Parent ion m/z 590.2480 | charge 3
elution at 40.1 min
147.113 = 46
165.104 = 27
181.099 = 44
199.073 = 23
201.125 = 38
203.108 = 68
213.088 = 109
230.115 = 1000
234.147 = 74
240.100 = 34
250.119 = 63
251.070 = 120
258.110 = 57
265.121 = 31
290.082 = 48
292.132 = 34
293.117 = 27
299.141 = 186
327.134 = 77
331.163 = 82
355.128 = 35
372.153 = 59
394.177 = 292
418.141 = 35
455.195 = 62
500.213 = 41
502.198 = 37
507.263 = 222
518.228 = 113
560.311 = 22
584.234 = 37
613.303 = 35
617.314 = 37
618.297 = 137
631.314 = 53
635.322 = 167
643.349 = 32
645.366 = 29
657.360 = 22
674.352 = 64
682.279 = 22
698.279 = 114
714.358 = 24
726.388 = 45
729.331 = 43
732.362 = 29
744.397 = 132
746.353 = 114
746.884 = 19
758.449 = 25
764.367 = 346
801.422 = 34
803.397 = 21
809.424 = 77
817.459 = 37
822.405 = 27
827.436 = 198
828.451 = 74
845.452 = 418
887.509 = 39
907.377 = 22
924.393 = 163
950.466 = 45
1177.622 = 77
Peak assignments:
147.113 → y1
234.147 → y2
394.177 → y3
507.263 → y4
635.322 → y5
764.367 → y6
924.393 → y7
327.134 → b2
455.195 → b3
584.234 → b4
698.279 → b5
617.314 → y5-H2O
618.297 → y5-NH3
746.353 → y6-H2O
907.377 → y7-NH3
299.141 → a2
372.153 → int(QEN)
418.141 → int(C[Carbamidomethyl]EQ)
ID: YYQENFC[Carbamidomethyl]EQIC[Carbamidomethyl]SK
Conf.: 99%
Theoretical neutral mass: 1767.7233 Da
Matched intensity: 37%
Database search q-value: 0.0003
Protein: Complement component C6 (C6, P13671)
Position in protein: 55-67
Residues whose order the peaks leave open: none

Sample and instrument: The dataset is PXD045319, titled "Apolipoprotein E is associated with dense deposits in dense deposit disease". Sample origin: Homo sapiens. Recorded for this sample: material: laser-microdissected glomeruli (FFPE kidney biopsy); clinical group: dense deposit disease. Proteins were proteolysed with trypsin.